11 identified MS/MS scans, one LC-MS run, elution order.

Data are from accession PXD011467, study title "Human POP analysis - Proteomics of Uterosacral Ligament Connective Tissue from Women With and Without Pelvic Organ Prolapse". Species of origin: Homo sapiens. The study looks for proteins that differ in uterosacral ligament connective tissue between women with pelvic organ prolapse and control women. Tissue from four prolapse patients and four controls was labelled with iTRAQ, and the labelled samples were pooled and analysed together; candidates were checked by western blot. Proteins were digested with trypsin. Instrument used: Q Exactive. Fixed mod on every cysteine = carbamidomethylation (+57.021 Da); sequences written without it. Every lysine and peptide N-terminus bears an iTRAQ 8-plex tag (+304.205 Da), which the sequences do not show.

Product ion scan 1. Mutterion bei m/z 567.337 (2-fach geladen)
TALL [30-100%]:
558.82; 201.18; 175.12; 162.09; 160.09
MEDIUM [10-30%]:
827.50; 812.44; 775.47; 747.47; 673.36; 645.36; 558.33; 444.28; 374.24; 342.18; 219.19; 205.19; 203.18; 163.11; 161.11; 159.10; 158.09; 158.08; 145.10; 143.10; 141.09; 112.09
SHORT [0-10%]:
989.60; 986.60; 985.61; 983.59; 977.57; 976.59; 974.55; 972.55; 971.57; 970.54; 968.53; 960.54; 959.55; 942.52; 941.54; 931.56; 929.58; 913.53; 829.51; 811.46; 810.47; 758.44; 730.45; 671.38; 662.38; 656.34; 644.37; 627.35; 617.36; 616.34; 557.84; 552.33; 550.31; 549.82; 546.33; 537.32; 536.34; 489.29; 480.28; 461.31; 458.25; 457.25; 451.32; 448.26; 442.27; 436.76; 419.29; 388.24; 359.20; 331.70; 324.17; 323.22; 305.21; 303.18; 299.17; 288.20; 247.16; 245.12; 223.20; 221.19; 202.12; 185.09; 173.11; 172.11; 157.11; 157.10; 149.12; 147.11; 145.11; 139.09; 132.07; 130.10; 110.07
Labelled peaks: 175.12 = y1 +R; 359.20 = y3 +PS; 616.34 = y6 +GSL; 673.36 = y7 +G; 461.31 = b1 +R; 662.38 = b4 +GGS; 331.70 = b4++; 775.47 = b5 +L; 388.24 = b5++; 436.76 = b6++ +P; 959.55 = b7 +S; 480.28 = b7++; 157.11 = y1-H2O; 158.09 = y1-NH3; 245.12 = y2-NH3; 342.18 = y3-NH3; 644.37 = b4-H2O; 645.36 = b4-NH3; 758.44 = b5-NH3; 941.54 = b7-H2O; 942.52 = b7-NH3; 747.47 = a5; 931.56 = a7; 558.33 = parent-H2O++; 558.82 = parent-NH3++; 112.09 = R-NH3 immonium
Best match: RGGSLPSR (98%)
Chemical formula: C40[13C]7H84N17[15N]O14
Calculated monoisotopic mass: 1132.6620 Da
Share of listed intensity explained: 33%
Stretches of unproven order: G3-S4

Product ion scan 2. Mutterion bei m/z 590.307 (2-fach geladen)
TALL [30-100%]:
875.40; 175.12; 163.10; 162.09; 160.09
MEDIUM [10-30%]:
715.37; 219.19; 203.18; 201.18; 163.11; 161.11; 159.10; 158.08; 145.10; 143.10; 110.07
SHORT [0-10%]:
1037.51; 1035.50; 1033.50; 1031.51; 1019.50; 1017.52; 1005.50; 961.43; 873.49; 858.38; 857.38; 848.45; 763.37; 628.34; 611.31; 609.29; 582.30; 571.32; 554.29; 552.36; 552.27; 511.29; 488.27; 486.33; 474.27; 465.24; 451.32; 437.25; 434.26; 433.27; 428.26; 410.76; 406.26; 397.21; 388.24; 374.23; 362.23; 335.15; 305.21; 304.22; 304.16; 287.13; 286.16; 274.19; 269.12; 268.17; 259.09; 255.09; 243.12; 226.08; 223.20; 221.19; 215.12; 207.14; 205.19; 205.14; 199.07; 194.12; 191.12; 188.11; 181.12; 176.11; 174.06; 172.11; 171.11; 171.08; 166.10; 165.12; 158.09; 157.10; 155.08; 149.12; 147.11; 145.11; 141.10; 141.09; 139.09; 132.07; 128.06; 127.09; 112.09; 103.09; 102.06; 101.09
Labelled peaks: 175.12 = y1 +R; 304.16 = y2 +E; 474.27 = y4 +GL; 571.32 = y5 +P; 286.16 = y5++; 628.34 = y6 +G; 715.37 = y7 +S; 465.24 = b1 +C; 552.27 = b2 +S; 609.29 = b3 +G; 763.37 = b5 +PG; 1005.50 = b7 +LE; 158.09 = y1-NH3; 287.13 = y2-NH3; 554.29 = y5-NH3; 611.31 = y6-NH3; 437.25 = a1; 102.06 = E immonium; 112.09 = R-NH3 immonium; 305.21 = tag ion
Best match: CSGPGLER (99%)
Chemical formula: C41[13C]7H82N15[15N]O16S
Calculated monoisotopic mass: 1178.6021 Da
Share of listed intensity explained: 17%
Stretches of unproven order: none

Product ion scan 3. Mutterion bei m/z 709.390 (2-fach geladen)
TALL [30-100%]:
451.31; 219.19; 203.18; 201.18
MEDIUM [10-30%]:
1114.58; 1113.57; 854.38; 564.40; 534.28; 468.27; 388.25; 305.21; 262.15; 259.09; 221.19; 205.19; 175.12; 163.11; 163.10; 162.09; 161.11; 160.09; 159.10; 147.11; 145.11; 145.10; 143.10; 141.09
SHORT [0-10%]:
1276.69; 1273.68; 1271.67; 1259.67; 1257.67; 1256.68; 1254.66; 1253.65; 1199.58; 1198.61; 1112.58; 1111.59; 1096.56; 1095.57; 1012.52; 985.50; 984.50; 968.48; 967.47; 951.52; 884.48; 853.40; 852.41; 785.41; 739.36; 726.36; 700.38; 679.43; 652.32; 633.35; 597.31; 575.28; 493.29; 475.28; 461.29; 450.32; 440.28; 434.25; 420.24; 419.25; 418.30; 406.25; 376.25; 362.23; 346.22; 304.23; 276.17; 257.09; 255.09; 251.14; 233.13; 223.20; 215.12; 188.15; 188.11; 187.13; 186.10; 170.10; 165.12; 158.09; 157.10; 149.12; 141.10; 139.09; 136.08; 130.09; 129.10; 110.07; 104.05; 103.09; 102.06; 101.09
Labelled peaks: 451.31 = y1 +K; 564.40 = y2 +L; 679.43 = y3 +D; 1012.52 = y6 +SMD; 406.25 = b1 +T; 493.29 = b2 +S; 739.36 = b4 +MD; 854.38 = b5 +D; 967.47 = b6 +L; 475.28 = b2-H2O; 700.38 = parent-H2O++; 104.05 = M immonium; 305.21 = tag ion
Best match: TSMDDLK (90%)
Chemical formula: C46[13C]14H104N14[15N]2O20S
Calculated monoisotopic mass: 1416.7744 Da
Share of listed intensity explained: 14%
Stretches of unproven order: M3-D4

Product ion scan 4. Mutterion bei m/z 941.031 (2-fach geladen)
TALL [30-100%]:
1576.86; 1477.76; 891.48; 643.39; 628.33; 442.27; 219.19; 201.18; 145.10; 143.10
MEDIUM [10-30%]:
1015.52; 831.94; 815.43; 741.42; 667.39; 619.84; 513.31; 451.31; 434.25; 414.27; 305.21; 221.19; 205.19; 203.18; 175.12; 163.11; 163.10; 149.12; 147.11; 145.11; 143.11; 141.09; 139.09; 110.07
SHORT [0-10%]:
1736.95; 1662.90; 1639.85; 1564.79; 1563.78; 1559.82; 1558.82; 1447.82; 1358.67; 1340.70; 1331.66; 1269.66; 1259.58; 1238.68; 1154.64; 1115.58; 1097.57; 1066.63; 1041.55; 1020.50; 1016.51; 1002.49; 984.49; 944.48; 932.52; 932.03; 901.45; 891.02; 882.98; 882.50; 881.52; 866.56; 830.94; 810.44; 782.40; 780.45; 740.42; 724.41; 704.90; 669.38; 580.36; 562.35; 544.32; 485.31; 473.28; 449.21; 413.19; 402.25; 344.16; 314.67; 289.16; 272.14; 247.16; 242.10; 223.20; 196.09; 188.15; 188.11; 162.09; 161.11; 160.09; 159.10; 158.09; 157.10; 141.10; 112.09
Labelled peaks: 175.12 = y1 +R; 289.16 = y2 +N; 402.25 = y3 +L; 473.28 = y4 +A; 544.32 = y5 +A; 643.39 = y6 +V; 815.43 = y8 +GD; 944.48 = y9 +E; 1015.52 = y10 +A; 1447.82 = y11 +K; 724.41 = y11++; 434.25 = b1 +E; 866.56 = b2 +K; 1066.63 = b4 +AE; 1238.68 = b6 +GD; 619.84 = b6++; 669.38 = b7++ +V; 704.90 = b8++ +A; 740.42 = b9++ +A; 158.09 = y1-NH3; 272.14 = y2-NH3; 932.03 = parent-H2O++; 932.52 = parent-NH3++; 112.09 = R-NH3 immonium
Best match: EKAEGDVAALNR (99%)
Chemical formula: C66[13C]14H137N23[15N]2O26
Calculated monoisotopic mass: 1880.0577 Da
Share of listed intensity explained: 20%
Stretches of unproven order: G5-D6

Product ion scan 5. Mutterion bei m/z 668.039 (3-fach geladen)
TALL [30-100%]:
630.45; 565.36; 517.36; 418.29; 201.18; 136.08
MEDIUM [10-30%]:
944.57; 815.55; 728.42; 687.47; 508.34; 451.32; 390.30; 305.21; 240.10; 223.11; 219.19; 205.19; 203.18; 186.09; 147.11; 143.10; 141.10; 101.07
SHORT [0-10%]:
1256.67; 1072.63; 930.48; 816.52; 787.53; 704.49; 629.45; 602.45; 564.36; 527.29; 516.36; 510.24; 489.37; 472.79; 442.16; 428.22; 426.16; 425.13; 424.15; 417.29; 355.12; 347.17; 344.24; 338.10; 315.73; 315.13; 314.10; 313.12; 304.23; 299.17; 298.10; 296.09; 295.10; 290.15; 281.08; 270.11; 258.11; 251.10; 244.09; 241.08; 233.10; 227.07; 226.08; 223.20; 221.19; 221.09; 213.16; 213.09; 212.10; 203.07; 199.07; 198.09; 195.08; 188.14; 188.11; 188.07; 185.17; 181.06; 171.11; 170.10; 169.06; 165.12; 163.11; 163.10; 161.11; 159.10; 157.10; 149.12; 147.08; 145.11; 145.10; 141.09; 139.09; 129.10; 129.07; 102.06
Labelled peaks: 451.32 = y1 +K; 508.34 = y2 +G; 565.36 = y3 +G; 728.42 = y4 +Y; 930.48 = y6 +DS; 418.29 = b1 +I; 517.36 = b2 +V; 630.45 = b3 +L; 687.47 = b4 +G; 944.57 = b6 +QE; 1072.63 = b7 +Q; 1256.67 = b9-H2O; 390.30 = a1; 489.37 = a2; 602.45 = a3; 171.11 = LG internal; 185.17 = VL-CO internal; 186.09 = GQ internal; 203.07 = DS internal; 213.16 = VL internal; 221.09 = YG internal; 223.11 = SY-CO internal; 240.10 = QE-H2O internal; 244.09 = QD internal; 251.10 = SY internal; 258.11 = QE internal; 299.17 = LGQ internal; 315.13 = GQE internal; 428.22 = LGQE internal; 101.07 = Q immonium; 102.06 = E immonium; 136.08 = Y immonium; 305.21 = tag ion
Best match: IVLGQEQDSYGGK (99%)
Chemical formula: C74[13C]14H144N22[15N]2O28
Calculated monoisotopic mass: 2001.0992 Da
Share of listed intensity explained: 61%
Stretches of unproven order: Q5-E6, D8-S9

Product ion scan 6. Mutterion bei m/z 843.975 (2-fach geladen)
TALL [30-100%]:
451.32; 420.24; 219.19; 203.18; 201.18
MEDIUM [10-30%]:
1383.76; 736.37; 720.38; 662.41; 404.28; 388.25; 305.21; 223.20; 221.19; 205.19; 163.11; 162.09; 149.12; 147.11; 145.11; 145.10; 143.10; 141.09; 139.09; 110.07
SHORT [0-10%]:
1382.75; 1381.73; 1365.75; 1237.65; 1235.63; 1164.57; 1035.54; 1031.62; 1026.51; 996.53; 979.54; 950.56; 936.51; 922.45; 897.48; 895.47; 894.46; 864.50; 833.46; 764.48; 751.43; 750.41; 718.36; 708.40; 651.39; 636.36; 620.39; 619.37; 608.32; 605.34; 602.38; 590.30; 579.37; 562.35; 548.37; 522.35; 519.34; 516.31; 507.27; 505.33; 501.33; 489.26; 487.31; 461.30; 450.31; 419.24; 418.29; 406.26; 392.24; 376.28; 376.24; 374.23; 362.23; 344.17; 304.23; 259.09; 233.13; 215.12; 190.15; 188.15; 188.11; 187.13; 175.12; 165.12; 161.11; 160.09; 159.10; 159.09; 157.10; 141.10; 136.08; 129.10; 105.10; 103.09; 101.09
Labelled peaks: 451.32 = y1 +K; 579.37 = y2 +Q; 708.40 = y3 +E; 936.51 = y5 +LD; 406.26 = b1 +T; 519.34 = b2 +I; 620.39 = b3 +T; 751.43 = b4 +M; 864.50 = b5 +L; 979.54 = b6 +D; 562.35 = y2-NH3; 501.33 = b2-H2O; 602.38 = b3-H2O; 305.21 = tag ion
Best match: TITMLDEQK (90%)
Chemical formula: C59[13C]14H127N17[15N]2O23S
Calculated monoisotopic mass: 1685.9483 Da
Share of listed intensity explained: 12%
Stretches of unproven order: none
Further peaks fit a co-eluting peptide: DSTQWLEAK/2 at m/z 843.47, with 507.27 = b2; 522.35 = y2; 608.32 = b3; 651.39 = y3; 736.37 = b4; 764.48 = y4; 922.45 = b5; 1035.54 = b6; 1164.57 = b7

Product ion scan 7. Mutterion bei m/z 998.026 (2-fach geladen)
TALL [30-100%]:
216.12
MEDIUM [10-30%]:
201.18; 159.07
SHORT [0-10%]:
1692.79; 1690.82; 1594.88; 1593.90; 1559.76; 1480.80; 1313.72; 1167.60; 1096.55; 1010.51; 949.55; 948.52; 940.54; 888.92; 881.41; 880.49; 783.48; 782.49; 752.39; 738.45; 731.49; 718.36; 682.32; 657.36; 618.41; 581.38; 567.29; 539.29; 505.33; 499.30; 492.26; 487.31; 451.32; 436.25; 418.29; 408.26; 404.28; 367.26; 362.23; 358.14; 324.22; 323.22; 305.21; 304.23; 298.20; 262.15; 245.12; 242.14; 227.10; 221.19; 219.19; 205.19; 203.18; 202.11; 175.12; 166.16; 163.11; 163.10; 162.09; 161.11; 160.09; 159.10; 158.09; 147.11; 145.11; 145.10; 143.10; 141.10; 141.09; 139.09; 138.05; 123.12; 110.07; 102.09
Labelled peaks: 175.12 = y1 +R; 262.15 = y2 +S; 492.26 = y4 +MV; 718.36 = y6 +PE; 881.41 = y7 +Y; 1313.72 = y8 +K; 657.36 = y8++; 1559.76 = y10 +MD; 436.25 = b1 +M; 567.29 = b2 +M; 682.32 = b3 +D; 752.39 = b7++; 158.09 = y1-NH3; 245.12 = y2-NH3; 408.26 = a1; 539.29 = a2
Best match: MMDKYPEMVSR (90%)
Chemical formula: C72[13C]14H143N21[15N]2O24S3
Calculated monoisotopic mass: 1994.0249 Da
Share of listed intensity explained: 12%
Stretches of unproven order: P6-E7, M8-V9

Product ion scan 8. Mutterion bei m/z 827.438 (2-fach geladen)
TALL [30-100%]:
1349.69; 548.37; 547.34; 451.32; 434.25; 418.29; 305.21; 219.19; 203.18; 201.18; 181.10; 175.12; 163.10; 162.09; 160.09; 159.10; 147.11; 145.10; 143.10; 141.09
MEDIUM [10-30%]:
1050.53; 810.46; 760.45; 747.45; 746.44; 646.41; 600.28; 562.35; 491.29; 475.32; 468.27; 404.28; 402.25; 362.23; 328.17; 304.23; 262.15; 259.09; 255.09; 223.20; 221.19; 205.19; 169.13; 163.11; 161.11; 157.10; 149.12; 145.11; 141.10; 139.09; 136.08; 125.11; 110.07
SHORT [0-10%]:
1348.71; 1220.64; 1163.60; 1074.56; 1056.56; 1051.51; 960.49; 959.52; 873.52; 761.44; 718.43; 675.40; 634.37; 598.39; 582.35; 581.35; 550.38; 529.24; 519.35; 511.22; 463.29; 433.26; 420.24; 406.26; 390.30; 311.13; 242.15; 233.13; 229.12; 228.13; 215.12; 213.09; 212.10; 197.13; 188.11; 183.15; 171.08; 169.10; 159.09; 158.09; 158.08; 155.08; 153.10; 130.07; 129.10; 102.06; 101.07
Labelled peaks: 175.12 = y1 +R; 402.25 = y3 +IN; 1220.64 = y10; 434.25 = b1 +E; 547.34 = b2 +L; 675.40 = b3 +Q; 158.09 = y1-NH3; 1348.71 = b9-NH3; 406.26 = a1; 519.35 = a2; 101.07 = Q immonium; 102.06 = E immonium
Best match: ELQFSVEDINR (90%)
Chemical formula: C65[13C]7H116N19[15N]O24
Calculated monoisotopic mass: 1652.8677 Da
Share of listed intensity explained: 11%
Stretches of unproven order: F4-D8, I9-N10

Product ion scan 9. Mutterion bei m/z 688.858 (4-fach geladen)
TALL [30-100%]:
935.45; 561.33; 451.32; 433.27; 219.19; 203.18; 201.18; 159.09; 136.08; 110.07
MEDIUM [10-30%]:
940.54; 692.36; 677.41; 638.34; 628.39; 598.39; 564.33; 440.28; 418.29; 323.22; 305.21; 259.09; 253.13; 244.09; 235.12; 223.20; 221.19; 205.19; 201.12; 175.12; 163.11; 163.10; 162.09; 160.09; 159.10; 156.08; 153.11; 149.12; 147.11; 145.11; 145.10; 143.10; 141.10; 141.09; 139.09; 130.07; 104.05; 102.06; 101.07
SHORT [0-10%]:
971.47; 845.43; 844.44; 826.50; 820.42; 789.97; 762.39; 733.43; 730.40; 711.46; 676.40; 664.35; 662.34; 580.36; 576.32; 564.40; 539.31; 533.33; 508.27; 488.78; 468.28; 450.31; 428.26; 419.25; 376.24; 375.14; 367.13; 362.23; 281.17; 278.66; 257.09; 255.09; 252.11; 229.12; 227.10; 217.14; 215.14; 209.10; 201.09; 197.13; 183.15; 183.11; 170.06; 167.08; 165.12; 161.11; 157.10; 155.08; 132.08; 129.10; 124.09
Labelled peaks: 451.32 = y1 +K; 598.39 = y2 +F; 711.46 = y3 +I; 826.50 = y4 +D; 940.54 = y5 +N; 539.31 = y6++ +H; 433.27 = b1 +Q; 561.33 = b2 +Q; 692.36 = b3 +M; 820.42 = b4 +Q; 935.45 = b5 +D; 844.44 = y12-NH3++; 533.33 = a2; 367.13 = HND internal; 101.07 = Q immonium; 102.06 = E immonium; 104.05 = M immonium; 110.07 = H immonium; 305.21 = tag ion
Best match: QQMQDIQAEIDAHNDIFK (99%)
Chemical formula: C105[13C]14H190N32[15N]2O38S
Calculated monoisotopic mass: 2751.4111 Da
Share of listed intensity explained: 31%
Stretches of unproven order: I6-A12

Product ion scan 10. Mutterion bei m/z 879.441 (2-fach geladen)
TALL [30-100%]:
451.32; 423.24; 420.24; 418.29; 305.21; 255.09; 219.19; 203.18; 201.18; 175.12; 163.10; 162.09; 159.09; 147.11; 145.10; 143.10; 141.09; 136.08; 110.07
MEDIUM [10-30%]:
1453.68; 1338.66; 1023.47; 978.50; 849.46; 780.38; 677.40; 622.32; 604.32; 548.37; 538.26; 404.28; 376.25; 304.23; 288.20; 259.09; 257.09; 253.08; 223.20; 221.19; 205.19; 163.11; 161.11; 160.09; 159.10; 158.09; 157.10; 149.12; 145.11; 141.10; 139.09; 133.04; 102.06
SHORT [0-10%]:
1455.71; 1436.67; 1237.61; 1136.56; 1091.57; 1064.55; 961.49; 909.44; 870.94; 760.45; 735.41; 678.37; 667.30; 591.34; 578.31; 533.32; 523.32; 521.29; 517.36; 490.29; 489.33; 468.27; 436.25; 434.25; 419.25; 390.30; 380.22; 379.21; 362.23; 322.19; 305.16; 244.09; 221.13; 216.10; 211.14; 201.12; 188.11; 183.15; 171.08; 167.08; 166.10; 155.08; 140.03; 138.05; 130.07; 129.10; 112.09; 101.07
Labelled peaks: 175.12 = y1 +R; 322.19 = y2 +F; 423.24 = y3 +T; 538.26 = y4 +D; 667.30 = y5 +E; 780.38 = y6 +I; 909.44 = y7 +E; 1023.47 = y8 +N; 1136.56 = y9 +I; 1237.61 = y10 +T; 1338.66 = y11 +T; 420.24 = b1 +D; 521.29 = b2 +T; 735.41 = b4 +TI; 849.46 = b5 +N; 978.50 = b6 +E; 1091.57 = b7 +I; 158.09 = y1-NH3; 305.16 = y2-NH3; 604.32 = b3-H2O; 961.49 = b6-NH3; 870.94 = parent-NH3++; 102.06 = E immonium; 112.09 = R-NH3 immonium
Best match: DTTINEIEDTFR (99%)
Chemical formula: C68[13C]7H120N19[15N]O28
Calculated monoisotopic mass: 1756.8786 Da
Share of listed intensity explained: 23%
Stretches of unproven order: none

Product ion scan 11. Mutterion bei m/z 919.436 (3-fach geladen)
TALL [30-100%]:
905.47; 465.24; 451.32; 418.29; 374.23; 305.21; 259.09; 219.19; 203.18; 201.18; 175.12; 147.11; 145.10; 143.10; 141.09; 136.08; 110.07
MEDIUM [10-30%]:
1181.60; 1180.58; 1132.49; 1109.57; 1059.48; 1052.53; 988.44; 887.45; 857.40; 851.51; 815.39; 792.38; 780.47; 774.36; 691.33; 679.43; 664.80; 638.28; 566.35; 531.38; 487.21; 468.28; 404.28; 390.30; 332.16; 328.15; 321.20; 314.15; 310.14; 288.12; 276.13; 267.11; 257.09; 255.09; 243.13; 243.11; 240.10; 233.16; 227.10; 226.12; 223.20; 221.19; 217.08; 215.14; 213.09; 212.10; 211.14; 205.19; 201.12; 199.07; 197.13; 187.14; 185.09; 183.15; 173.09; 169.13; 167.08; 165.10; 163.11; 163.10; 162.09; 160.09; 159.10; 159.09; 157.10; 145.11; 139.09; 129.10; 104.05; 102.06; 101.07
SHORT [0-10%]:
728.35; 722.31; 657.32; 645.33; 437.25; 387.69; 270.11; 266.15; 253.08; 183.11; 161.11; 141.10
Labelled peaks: 451.32 = y1 +K; 566.35 = y2 +D; 679.43 = y3 +L; 780.47 = y4 +T; 851.51 = y5 +A; 468.28 = b1 +Y; 728.35 = b3 +ME; 857.40 = b4 +E; 988.44 = b5 +M; 1059.48 = b6 +A; 102.06 = E immonium; 104.05 = M immonium; 136.08 = Y immonium
Best match: YMEEMADTADAIEMATLDK (90%)
Chemical formula: C103[13C]14H190N26[15N]2O41S3
Calculated monoisotopic mass: 2755.3216 Da
Share of listed intensity explained: 15%
Stretches of unproven order: M2-E3, D7-M14